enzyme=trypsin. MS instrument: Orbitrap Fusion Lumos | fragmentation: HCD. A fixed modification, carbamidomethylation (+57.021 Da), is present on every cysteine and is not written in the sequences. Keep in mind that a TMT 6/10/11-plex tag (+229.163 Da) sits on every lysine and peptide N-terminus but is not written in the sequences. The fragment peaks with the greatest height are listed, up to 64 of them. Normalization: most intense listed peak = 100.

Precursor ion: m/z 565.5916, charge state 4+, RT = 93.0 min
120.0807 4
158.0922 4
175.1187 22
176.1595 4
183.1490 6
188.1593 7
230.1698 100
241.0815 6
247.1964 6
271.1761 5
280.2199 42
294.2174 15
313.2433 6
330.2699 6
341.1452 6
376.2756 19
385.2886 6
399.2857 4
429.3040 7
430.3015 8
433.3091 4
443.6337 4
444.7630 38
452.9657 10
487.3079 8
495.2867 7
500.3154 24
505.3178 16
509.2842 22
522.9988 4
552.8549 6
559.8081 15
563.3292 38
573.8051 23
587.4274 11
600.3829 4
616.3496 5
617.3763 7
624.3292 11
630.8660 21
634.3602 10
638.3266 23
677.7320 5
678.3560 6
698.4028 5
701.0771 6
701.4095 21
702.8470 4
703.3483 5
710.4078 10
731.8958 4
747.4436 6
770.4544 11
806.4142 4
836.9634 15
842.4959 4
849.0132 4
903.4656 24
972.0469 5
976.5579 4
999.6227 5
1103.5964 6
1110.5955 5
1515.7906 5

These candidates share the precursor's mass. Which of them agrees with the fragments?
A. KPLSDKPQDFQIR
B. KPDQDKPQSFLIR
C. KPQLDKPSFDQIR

Answer: A, KPLSDKPQDFQIR.

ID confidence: 0.99
Matched peaks: 175.1187 = y1, 563.3292 = y4, 678.3560 = y5, 806.4142 = y6, 903.4656 = y7, 630.8660 = y8^2, 731.8958 = y10^2, 836.9634 = y12^2, 587.4274 = b1, 294.2174 = b1^2, 399.2857 = b3^2, 999.6227 = b5, 500.3154 = b5^2, 452.9657 = b6^3, 849.0132 = b9^2, 158.0922 = y1-NH3, 271.1761 = y2-NH3, 341.1452 = internal-PQD, 698.4028 = internal-DKPQ, 120.0807 = imm(F), 230.1698 = whole tag